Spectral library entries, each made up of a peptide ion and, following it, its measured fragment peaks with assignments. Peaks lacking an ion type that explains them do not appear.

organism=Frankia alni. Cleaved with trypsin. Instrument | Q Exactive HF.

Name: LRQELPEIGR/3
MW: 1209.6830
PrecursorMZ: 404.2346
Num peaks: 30
84.045 8 imm E-H2O
86.097 87 imm L/I
101.071 3 imm Q
102.055 10 imm E
112.087 2 imm R-NH3
158.092 5 y1-NH3
175.119 26 y1
199.108 10 int. PE-CO
215.114 6 y2-NH3
227.102 17 int. PE
232.141 12 y2
253.166 5 b2-NH3
255.637 4 b4-NH3^2
264.151 14 b4^2
270.194 8 b2
277.157 6 y5-H2O^2
286.163 50 y5^2
312.176 5 b5-NH3^2
328.197 2 y3-NH3
345.224 41 y3
398.249 10 b3
456.254 9 y4-H2O
474.267 35 y4
499.299 21 a4
510.267 2 b4-NH3
527.293 100 b4
554.295 2 y5-NH3
571.319 87 y5
612.383 11 a5
640.378 30 b5
Reliability: 0.99

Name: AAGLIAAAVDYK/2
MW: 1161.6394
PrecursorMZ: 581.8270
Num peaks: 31
84.081 15 imm K-NH3
86.097 100 imm L/I
115.087 20 a2
129.102 45 y1-H2O
130.086 8 y1-NH3
136.076 21 imm Y
143.082 28 b2
143.118 17 int. GL-CO
147.112 14 y1
157.133 6 int. IA-CO
171.113 8 int. GL
185.128 7 int. IA
200.103 57 b3
214.119 5 int. AAA
242.149 9 int. AGL
285.192 57 a4
286.140 6 int. AVD
310.176 30 y2
313.187 41 b4
355.232 8 int. AGLI
357.178 6 int. AAVD
398.276 9 a5
425.202 17 y3
426.268 10 b5
524.268 9 y4
595.305 14 y5
666.349 22 y6
737.383 62 y7
850.468 41 y8
963.535 3 y9
1020.565 10 y10
Reliability: 0.99

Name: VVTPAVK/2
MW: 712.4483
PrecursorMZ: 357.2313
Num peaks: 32
70.066 5 imm P
72.081 100 imm V
74.061 1 imm T
84.081 5 imm K-NH3
129.102 10 y1-H2O
130.086 5 y1-NH3
143.118 4 int. AV-CO
147.113 12 y1
169.097 8 int. PA
171.114 5 int. AV
171.149 85 a2
173.129 1 int. VT-CO
199.108 4 int. TP
199.144 27 b2
201.123 5 int. VT
228.171 1 y2-H2O
246.181 13 y2
252.135 3 int. TPA-H2O
258.165 3 y5^2
268.165 9 int. PAV
270.144 14 int. TPA
298.693 3 y6-H2O^2
300.192 2 b3
317.218 5 y3
369.213 11 int. VTPA
414.271 27 y4
450.272 1 b5-H2O
468.283 1 b5
497.308 11 y5-H2O
515.319 43 y5
596.375 4 y6-H2O
614.389 10 y6
Reliability: 0.99

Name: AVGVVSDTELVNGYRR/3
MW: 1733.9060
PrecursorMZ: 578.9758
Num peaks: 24
129.102 13 int. VG-CO
136.075 3 imm Y
143.118 49 a2
157.096 4 int. VG
171.113 20 b2
175.119 6 y1
185.165 7 int. LV-CO
213.161 4 int. LV
228.134 13 b3
256.165 3 int. VGV
299.207 7 a4
327.202 5 b4
439.253 4 y7^2
534.274 1 y4-NH3
554.298 24 y9^2
611.815 5 y10^2
648.320 3 y5-NH3
655.328 23 y11^2
695.853 4 y12-H2O^2
704.861 56 y12^2
754.395 7 y13^2
773.907 4 y14-H2O^2
782.907 100 y14^2
1292.629 1 y11-NH3
Reliability: 0.99

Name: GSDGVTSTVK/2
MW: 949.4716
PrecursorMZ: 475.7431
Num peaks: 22
72.081 38 imm V
84.081 20 imm K-NH3
88.040 11 imm D
117.066 44 a2
127.050 36 b2-H2O
129.102 45 y1-H2O
130.086 22 y1-NH3
145.061 63 b2
147.112 38 y1
185.055 7 int. SD-H2O
203.067 10 int. SD
242.077 36 b3-H2O
246.181 12 y2
260.088 11 b3
317.107 7 b4
347.227 11 y3
434.260 22 y4
466.740 8 precursor-H2O^2
535.308 100 y5
634.379 19 y6
691.398 46 y7
806.426 29 y8
Reliability: 0.99

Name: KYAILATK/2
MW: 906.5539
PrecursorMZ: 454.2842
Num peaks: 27
74.061 7 imm T
84.081 100 imm K-NH3
86.097 50 imm L/I
101.108 8 a1
129.102 96 y1-H2O
130.086 14 y1-NH3
136.076 10 imm Y
147.113 24 y1
230.150 6 y2-H2O
248.161 13 y2
275.139 5 b2-NH3
292.165 2 b2
298.213 4 int. AIL
319.198 11 y3
346.178 2 b3-NH3
348.193 8 int. YAI
369.250 2 int. AILA
432.281 12 y4
445.280 2 precursor-H2O^2
445.772 13 precursor-NH3^2
461.273 2 int. YAIL
545.365 6 y5
598.394 2 y6-H2O
616.403 28 y6
660.402 2 b6
761.460 2 b7
779.464 19 y7
Reliability: 0.99